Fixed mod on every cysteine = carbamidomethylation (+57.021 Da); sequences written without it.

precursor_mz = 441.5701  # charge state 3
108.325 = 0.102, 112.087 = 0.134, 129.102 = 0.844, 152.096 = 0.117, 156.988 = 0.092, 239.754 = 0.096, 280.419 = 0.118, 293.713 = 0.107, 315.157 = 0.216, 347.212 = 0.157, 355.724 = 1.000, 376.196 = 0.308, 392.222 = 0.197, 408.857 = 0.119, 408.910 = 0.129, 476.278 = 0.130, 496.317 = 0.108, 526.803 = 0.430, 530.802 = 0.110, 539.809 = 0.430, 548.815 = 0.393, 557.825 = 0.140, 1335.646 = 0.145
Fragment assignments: no assignments
Suggested sequence: unidentified
Neutral mass: 1321.688 Da

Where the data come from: The sample under study is from Homo sapiens. Recorded for this sample: material: cultured cells (cell line). The instrument in this experiment was Q Exactive HF.